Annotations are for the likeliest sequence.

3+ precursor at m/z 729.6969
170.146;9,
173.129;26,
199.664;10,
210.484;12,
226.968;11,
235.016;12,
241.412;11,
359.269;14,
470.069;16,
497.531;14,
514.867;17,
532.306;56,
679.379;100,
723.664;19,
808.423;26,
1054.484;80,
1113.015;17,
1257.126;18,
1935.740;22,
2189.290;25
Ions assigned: 532.306 y6, 679.379 y7, 808.423 y8, 1054.484 y10, 173.129 a2
Matches:
- SLPIVFDDFVDMEFGTGAVK - tentative, 60%
Precursor neutral mass: 2186.069 Da

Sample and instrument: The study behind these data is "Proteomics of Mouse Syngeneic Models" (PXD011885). The sample originates from Mus musculus. Ten commonly used mouse syngeneic tumor models were characterised by proteomics, alongside genomics and transcriptomics, to compare them with human tumors for immuno-oncology model selection. Cells grown in vitro and tumors grown in immunocompetent strain-matched mice were split into membrane-enriched and soluble fractions. These runs are membrane fractions, one per model. Lysis in 100 mM sodium carbonate; 20,000 g pellet as membrane fraction solubilised in RIPA; FASP digestion with trypsin/LysC; nano-LC C18 EASY-Spray column on Q Exactive, label-free (LFQ). Sample conditions: strain: EMT6; tumor type: breast cancer; extract: membrane-enriched fraction. Digestion protease: trypsin. For these measurements the instrument was Q Exactive and fragmentation was done by HCD.